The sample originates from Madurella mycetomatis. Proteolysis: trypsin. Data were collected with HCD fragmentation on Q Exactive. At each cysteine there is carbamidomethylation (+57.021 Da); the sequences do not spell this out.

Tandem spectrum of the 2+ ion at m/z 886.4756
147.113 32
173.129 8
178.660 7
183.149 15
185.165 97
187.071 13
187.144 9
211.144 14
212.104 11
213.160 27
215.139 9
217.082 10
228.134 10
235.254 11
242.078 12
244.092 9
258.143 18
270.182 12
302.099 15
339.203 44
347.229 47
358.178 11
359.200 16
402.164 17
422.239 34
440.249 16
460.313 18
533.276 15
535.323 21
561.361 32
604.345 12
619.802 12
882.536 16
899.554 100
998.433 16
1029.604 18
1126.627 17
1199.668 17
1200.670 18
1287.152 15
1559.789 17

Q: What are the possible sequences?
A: {"VIGSDTGNEPLQTISIK": 0.99}

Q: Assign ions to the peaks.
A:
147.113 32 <y1>
173.129 8 <?>
178.660 7 <?>
183.149 15 <int(PL-CO)>
185.165 97 <a2>
187.071 13 <?>
187.144 9 <int(TI-CO)>
211.144 14 <int(PL)>
212.104 11 <?>
213.160 27 <b2>
215.139 9 <int(TI)>
217.082 10 <int(DT)>
228.134 10 <?>
235.254 11 <?>
242.078 12 <?>
244.092 9 <int(NE)>
258.143 18 <int(IGS)>
270.182 12 <b3>
302.099 15 <?>
339.203 44 <b4-H2O>
347.229 47 <y3>
358.178 11 <?>
359.200 16 <?>
402.164 17 <int(TGNE)>
422.239 34 <?>
440.249 16 <int(PLQT)>
460.313 18 <y4>
533.276 15 <?>
535.323 21 <?>
561.361 32 <y5>
604.345 12 <?>
619.802 12 <?>
882.536 16 <y8-NH3>
899.554 100 <y8>
998.433 16 <?>
1029.604 18 <?>
1126.627 17 <?>
1199.668 17 <y11>
1200.670 18 <y11 isotope>
1287.152 15 <?>
1559.789 17 <y15>

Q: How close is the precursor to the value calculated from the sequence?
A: m/z calculated: 886.4754. Resulting error: +0.2 ppm.